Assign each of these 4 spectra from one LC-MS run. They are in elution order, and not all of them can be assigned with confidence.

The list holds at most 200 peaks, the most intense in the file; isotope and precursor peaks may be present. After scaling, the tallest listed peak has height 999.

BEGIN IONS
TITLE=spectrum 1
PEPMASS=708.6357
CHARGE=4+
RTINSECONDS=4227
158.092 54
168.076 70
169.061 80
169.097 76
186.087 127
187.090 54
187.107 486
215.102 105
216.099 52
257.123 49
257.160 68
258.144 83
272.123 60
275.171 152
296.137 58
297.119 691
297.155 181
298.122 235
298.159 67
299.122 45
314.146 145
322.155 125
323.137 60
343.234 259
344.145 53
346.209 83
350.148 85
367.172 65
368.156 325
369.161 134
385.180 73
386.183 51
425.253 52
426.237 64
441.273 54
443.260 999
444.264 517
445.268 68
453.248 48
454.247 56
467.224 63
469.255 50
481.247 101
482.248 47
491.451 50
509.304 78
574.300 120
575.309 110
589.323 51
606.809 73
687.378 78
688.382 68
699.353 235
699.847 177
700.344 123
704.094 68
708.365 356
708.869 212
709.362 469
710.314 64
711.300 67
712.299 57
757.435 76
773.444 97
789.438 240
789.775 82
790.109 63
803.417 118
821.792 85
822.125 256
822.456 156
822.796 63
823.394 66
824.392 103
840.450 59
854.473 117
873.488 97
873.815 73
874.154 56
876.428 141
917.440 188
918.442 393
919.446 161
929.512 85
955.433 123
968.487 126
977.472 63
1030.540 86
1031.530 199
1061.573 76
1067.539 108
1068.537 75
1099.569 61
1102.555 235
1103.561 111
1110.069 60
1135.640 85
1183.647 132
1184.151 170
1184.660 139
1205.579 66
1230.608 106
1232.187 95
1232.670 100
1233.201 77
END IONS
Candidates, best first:
1. DVGPPPPVSKPSEPRPSPEPQISIPVK - 0.55
Peaks accounted for:
187.107 a2
343.234 y3
789.438 y22^3
1184.151 y22^2+i
1184.660 y22^2+2i
1183.647 y22^2
215.102 b2
1232.187 y23^2
821.792 y23^3
929.512 y17^2
789.775 y22^3+i
790.109 y22^3+2i
272.123 b3
441.273 y8^2
589.323 y11-NH3^2

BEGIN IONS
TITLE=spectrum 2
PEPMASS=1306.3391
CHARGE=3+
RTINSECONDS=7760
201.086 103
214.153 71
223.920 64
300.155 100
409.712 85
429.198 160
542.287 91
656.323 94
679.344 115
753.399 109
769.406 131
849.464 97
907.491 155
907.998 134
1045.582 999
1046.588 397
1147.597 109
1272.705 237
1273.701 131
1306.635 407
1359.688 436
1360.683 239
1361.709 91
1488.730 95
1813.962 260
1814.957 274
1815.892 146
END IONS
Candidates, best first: unknown

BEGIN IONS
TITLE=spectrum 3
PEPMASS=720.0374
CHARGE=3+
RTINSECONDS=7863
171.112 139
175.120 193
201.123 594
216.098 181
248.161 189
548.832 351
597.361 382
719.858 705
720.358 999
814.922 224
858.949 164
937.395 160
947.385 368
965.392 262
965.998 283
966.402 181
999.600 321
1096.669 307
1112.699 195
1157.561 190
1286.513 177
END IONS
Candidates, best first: unassigned

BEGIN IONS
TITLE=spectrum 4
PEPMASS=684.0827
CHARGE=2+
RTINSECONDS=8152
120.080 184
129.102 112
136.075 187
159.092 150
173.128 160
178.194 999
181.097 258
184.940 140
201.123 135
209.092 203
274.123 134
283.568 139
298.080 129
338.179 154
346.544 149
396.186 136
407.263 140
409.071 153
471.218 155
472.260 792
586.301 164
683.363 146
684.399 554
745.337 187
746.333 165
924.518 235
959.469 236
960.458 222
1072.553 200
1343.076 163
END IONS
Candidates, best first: unidentified

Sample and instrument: In terms of species, the sample is from Homo sapiens. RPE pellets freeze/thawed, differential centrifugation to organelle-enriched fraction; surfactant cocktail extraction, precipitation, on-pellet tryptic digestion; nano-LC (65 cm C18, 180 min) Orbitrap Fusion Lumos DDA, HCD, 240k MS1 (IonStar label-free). Protein digestion was performed with trypsin. MS used: Orbitrap Fusion Lumos.